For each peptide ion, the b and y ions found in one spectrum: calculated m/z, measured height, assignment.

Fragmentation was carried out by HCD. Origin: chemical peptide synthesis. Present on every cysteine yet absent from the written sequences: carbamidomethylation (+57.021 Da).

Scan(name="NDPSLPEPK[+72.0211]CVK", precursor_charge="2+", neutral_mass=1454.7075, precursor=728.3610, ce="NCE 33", ions={147.113: (36, "y1"), 230.077: (100, "b2"), 246.181: (8, "y2"), 327.130: (58, "b3"), 414.162: (30, "b4"), 527.246: (29, "b5"), 624.299: (19, "b6"), 850.394: (6, "b8")})

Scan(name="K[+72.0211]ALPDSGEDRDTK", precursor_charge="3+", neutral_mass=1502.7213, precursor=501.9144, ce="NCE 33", ions={147.113: (74, "y1"), 248.160: (96, "y2"), 260.148: (4, "y4^2"), 382.183: (2, "y6^2"), 385.245: (48, "b3"), 454.209: (5, "y8^2"), 511.723: (6, "y9^2"), 519.289: (7, "y4"), 560.249: (100, "y10^2"), 616.791: (23, "y11^2"), 628.791: (2, "b11^2"), 634.315: (7, "y5"), 652.310: (7, "y12^2"), 684.356: (5, "b6"), 741.378: (2, "b7"), 763.358: (4, "y6"), 820.380: (12, "y7"), 907.412: (30, "y8"), 1022.439: (27, "y9"), 1119.491: (16, "y10")})

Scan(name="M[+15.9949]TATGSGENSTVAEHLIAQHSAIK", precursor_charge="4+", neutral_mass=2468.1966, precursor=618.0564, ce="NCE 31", ions={147.113: (59, "y1"), 249.090: (100, "b2"), 260.197: (26, "y2"), 320.127: (30, "b3"), 331.234: (10, "y3"), 377.714: (12, "y7^2"), 416.235: (9, "y11^3"), 418.266: (22, "y4"), 421.175: (23, "b4"), 434.256: (10, "y8^2"), 439.914: (2, "y12^3"), 472.937: (1, "y13^3"), 478.197: (19, "b5"), 490.798: (2, "y9^2"), 506.619: (5, "y14^3"), 535.630: (7, "y15^3"), 555.325: (38, "y5"), 559.327: (42, "y10^2"), 565.229: (11, "b6"), 573.644: (7, "y16^3"), 616.659: (5, "y17^3"), 622.250: (14, "b7"), 623.849: (17, "y11^2"), 659.367: (88, "y12^2"), 664.676: (4, "y19^3"), 683.383: (16, "y6"), 708.902: (98, "y13^2"), 713.664: (4, "b21^3"), 717.366: (12, "y21^3"), 751.293: (19, "b8"), 754.421: (60, "y7"), 759.425: (84, "y14^2"), 802.941: (83, "y15^2"), 858.399: (1, "b17^2"), 859.963: (46, "y16^2"), 865.336: (1, "b9"), 867.505: (54, "y8"), 924.484: (11, "y17^2"), 952.368: (3, "b10"), 952.995: (14, "y18^2"), 980.589: (28, "y9"), 996.511: (4, "y19^2"), 1025.022: (12, "y20^2"), 1075.545: (8, "y21^2"), 1117.648: (9, "y10"), 1246.690: (15, "y11"), 1317.727: (10, "y12")})

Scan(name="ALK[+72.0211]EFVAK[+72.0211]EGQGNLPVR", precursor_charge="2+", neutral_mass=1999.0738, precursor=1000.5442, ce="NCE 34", ions={175.119: (20, "y1"), 185.128: (6, "b2"), 274.187: (3, "y2"), 371.240: (43, "y3"), 385.245: (41, "b3"), 484.324: (9, "y4"), 514.287: (14, "b4"), 598.367: (5, "y5"), 655.389: (20, "y6"), 661.356: (11, "b5"), 760.424: (6, "b6"), 783.447: (5, "y7"), 831.461: (4, "b7"), 840.469: (48, "y8"), 969.511: (57, "y9"), 1169.627: (56, "y10"), 1240.664: (100, "y11"), 1339.733: (41, "y12"), 1486.801: (35, "y13"), 1615.844: (25, "y14"), 1815.960: (2, "y15")})

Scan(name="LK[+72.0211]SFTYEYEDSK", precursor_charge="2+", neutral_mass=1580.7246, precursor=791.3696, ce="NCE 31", ions={147.113: (91, "y1"), 234.145: (28, "y2"), 314.207: (100, "b2"), 349.172: (46, "y3"), 385.664: (5, "y6^2"), 401.239: (51, "b3"), 478.214: (22, "y4"), 548.308: (36, "b4"), 641.278: (38, "y5"), 649.356: (9, "b5"), 734.828: (6, "y11^2"), 812.419: (5, "b6"), 933.384: (28, "y7"), 1034.431: (39, "y8"), 1181.500: (38, "y9"), 1233.567: (2, "b9"), 1268.532: (56, "y10")})

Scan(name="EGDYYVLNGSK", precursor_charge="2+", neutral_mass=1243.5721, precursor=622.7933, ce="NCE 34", ions={147.113: (50, "y1"), 187.071: (6, "b2"), 234.145: (13, "y2"), 291.166: (26, "y3"), 302.098: (23, "b3"), 405.209: (50, "y4"), 465.162: (5, "b4"), 518.293: (88, "y5"), 617.362: (100, "y6"), 780.425: (82, "y7"), 943.488: (22, "y8"), 1058.515: (10, "y9")})

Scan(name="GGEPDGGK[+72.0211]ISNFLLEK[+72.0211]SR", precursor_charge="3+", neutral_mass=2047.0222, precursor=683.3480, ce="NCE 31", ions={115.050: (14, "b2"), 175.119: (38, "y1"), 231.637: (1, "y3^2"), 262.151: (14, "y2"), 296.158: (2, "y4^2"), 352.701: (3, "y5^2"), 385.669: (1, "b8^2"), 409.243: (4, "y6^2"), 456.173: (6, "b5"), 462.267: (23, "y3"), 485.727: (1, "b10^2"), 513.194: (1, "b6"), 583.314: (10, "y9^2"), 591.310: (38, "y4"), 672.825: (2, "b13^2"), 704.394: (68, "y5"), 770.332: (7, "b8"), 817.478: (29, "y6"), 883.416: (4, "b9"), 902.976: (4, "y15^2"), 964.546: (100, "y7"), 967.497: (1, "y16^2"), 970.448: (2, "b10"), 1078.589: (5, "y8"), 1084.491: (6, "b11"), 1165.621: (6, "y9"), 1231.559: (8, "b12"), 1278.705: (1, "y10"), 1344.643: (1, "b13"), 1535.843: (1, "y12"), 1586.770: (1, "b15"), 1592.864: (1, "y13")})

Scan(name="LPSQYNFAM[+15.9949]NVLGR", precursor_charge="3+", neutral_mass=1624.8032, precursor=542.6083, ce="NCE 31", ions={175.119: (100, "y1"), 211.144: (14, "b2"), 232.140: (17, "y2"), 279.672: (3, "y5^2"), 345.224: (65, "y3"), 353.189: (1, "y6^2"), 444.293: (54, "y4"), 462.242: (3, "y8^2"), 558.336: (38, "y5"), 589.298: (13, "b5"), 703.341: (20, "b6"), 705.371: (32, "y6"), 708.340: (1, "y12^2"), 850.409: (14, "b7"), 921.446: (13, "b8"), 923.477: (2, "y8"), 1068.482: (5, "b9"), 1182.525: (1, "b10")})

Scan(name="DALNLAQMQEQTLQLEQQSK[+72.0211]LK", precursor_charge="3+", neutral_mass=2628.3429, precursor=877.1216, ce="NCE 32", ions={147.113: (46, "y1"), 187.071: (31, "b2"), 260.197: (14, "y2"), 300.155: (42, "b3"), 338.205: (4, "y5^2"), 402.235: (5, "y6^2"), 414.198: (66, "b4"), 460.313: (17, "y3"), 523.298: (1, "y8^2"), 527.282: (100, "b5"), 547.345: (30, "y4"), 598.320: (30, "b6"), 643.869: (6, "y10^2"), 675.404: (15, "y5"), 726.378: (15, "b7"), 803.462: (23, "y6"), 857.419: (2, "b8"), 932.505: (89, "y7"), 1045.589: (72, "y8"), 1052.041: (3, "y17^2"), 1114.520: (17, "b10"), 1173.647: (27, "y9"), 1185.584: (4, "b20^2"), 1286.731: (17, "y10"), 1343.626: (2, "b12"), 1387.779: (38, "y11"), 1515.838: (2, "y12"), 1584.769: (5, "b14")})

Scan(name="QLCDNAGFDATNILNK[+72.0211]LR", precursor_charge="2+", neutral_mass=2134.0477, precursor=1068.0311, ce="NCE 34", ions={175.119: (29, "y1"), 242.150: (12, "b2"), 288.203: (15, "y2"), 488.319: (14, "y3"), 517.208: (1, "b4"), 602.362: (35, "y4"), 631.250: (4, "b5"), 715.446: (38, "y5"), 759.309: (1, "b7"), 828.530: (16, "y6"), 942.573: (27, "y7"), 1043.621: (36, "y8"), 1114.658: (61, "y9"), 1229.685: (64, "y10"), 1376.753: (29, "y11"), 1433.775: (100, "y12"), 1504.812: (31, "y13"), 1618.855: (18, "y14"), 1733.882: (15, "y15")})

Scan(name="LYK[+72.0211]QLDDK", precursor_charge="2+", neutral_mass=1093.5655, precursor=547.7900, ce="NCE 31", ions={147.113: (51, "y1"), 262.140: (33, "y2"), 277.155: (32, "b2"), 303.168: (13, "b4^2"), 377.167: (22, "y3"), 409.716: (7, "y6^2"), 417.224: (1, "b6^2"), 474.737: (2, "b7^2"), 477.271: (36, "b3"), 490.251: (31, "y4"), 491.248: (8, "y7^2"), 605.329: (7, "b4"), 618.309: (22, "y5"), 718.413: (5, "b5"), 818.425: (100, "y6"), 833.440: (5, "b6"), 948.467: (8, "b7"), 981.489: (34, "y7")})